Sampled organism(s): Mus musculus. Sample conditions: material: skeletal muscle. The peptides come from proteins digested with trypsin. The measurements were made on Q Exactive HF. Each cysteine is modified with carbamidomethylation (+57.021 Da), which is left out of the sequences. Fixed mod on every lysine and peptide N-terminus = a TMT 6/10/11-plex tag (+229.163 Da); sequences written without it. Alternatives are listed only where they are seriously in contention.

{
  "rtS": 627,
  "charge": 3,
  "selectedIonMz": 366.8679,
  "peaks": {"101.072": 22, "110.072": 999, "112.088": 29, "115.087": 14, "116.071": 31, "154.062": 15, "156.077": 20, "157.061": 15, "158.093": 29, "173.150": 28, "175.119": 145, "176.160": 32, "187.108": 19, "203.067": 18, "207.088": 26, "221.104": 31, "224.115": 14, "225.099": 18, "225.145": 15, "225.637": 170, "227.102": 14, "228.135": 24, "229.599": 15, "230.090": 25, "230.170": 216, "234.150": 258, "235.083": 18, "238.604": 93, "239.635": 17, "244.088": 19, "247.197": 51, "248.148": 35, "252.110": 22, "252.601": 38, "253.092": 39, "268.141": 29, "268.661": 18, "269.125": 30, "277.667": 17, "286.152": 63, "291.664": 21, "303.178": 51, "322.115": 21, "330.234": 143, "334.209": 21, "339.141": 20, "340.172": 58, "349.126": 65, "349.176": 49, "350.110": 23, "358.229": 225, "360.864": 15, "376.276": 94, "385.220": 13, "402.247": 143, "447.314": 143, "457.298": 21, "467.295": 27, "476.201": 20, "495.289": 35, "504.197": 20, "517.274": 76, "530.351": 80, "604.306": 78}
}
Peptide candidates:
1) QHSDVQR [very strong, 99%]
Elemental formula: C42[13C]4H76N15[15N]O15; Calculated mass: 1097.5781 Da; Error: +3.5 ppm; Taxon: Mus musculus; Neutral mass: 1097.582 Da; Order not shown by the fragments: none
Fragment ions:
101.072: imm. Q
110.072: imm. H
112.088: imm. R-NH3
158.093: y1-NH3
175.119: y1
203.067: int SD
207.088: int HS-H2O
225.099: int HS
228.135: int VQ
230.170: intact tag
239.635: b2-NH3^2
248.148: b2^2
286.152: y2-NH3
291.664: b3^2
303.178: y2
330.234: a1
340.172: b4-H2O^2
349.176: b4^2
358.229: b1
360.864: parent-H2O^3
385.220: y3-NH3
402.247: y3
467.295: a2
495.289: b2
517.274: y4
604.306: y5